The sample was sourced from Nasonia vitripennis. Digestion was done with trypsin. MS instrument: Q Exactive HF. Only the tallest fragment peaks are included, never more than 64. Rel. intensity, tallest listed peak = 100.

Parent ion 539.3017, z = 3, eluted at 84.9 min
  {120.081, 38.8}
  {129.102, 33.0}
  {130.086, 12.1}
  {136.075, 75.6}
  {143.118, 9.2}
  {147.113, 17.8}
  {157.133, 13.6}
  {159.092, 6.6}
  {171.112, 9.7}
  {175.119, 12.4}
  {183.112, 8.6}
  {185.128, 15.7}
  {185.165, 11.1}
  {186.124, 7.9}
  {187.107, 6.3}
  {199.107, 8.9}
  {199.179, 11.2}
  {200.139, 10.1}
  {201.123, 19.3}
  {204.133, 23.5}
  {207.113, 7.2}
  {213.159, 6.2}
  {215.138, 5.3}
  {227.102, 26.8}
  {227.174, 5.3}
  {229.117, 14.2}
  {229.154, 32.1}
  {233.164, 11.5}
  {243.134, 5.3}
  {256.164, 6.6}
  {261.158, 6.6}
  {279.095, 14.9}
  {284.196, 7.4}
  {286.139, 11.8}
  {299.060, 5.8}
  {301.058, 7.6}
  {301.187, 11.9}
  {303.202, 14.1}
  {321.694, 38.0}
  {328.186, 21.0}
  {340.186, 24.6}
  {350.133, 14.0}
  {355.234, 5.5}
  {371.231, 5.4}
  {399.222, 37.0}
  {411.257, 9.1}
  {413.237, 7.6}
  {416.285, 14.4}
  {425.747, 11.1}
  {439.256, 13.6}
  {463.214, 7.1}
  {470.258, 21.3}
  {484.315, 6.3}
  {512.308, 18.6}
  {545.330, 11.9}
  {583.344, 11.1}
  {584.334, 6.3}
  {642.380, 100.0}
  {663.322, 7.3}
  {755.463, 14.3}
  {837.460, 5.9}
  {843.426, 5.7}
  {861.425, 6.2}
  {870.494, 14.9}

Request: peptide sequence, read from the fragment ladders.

Precursor m/z 539.3017 at 3+ works out to 1614.883 Da neutral mass.

y ions, from the C-terminus, starting at water plus a proton (19.018):
y1 147.113: +128.095 = K
y2 204.133: +57.020 = G
y3 303.202: +99.069 = V
y4 416.285: +113.083 = L/I
y5 545.330: +129.045 = E
y6 642.380: +97.050 = P
y7 755.463: +113.083 = L/I
y8 870.494: +115.031 = D
From the last y ion up to MH+: 745.40 = residues not identified by this step

b series | from N-terminus | start H+ (1.007):
b2 229.117: +228.110 = possibly D + L/I, or E + V, or M + P (order not shown)
b3 328.186: +99.069 = V
b4 399.222: +71.036 = A
b5 512.308: +113.086 = L/I
b6 583.344: +71.036 = A
b8 861.425: +278.081 = possibly D + Y, or M + M(+15.99) (order not shown)

Joining the ladders at b 583.344 and y 870.494: 163.06 = Y

Together the steps give {228.110}VALAYDLPELVGK, with each open stretch written as its mass. Leu and Ile weigh the same, so both are written L.

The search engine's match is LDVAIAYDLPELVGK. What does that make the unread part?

LD accounts for the 228.110 gap (calc. 228.111).
The peptide's calculated mass is 1614.887 Da.

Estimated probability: 0.99
Fragment matches: 129.102 y1-H2O | 130.086 y1-NH3 | 136.075 Imm-Y | 143.118 internal VA-CO | 147.113 y1 | 157.133 internal AI-CO | 171.112 internal VA | 185.128 internal AI | 185.165 internal LV-CO | 186.124 y2-H2O | 187.107 y2-NH3 | 199.107 internal PE-CO | 201.123 a2 | 204.133 y2 | 213.159 internal LV | 215.138 internal EL-CO | 227.102 internal PE | 229.117 b2 | 243.134 internal EL | 256.164 internal AIA | 279.095 internal YD | 284.196 internal VAI | 286.139 internal DVA | 303.202 y3 | 321.694 y6++ | 328.186 b3 | 340.186 internal LPE | 350.133 internal AYD | 355.234 internal VAIA | 399.222 b4 | 416.285 y4 | 439.256 internal PELV | 463.214 internal IAYD | 484.315 a5 | 512.308 b5 | 545.330 y5 | 583.344 b6 | 642.380 y6 | 755.463 y7 | 843.426 b8-H2O | 861.425 b8 | 870.494 y8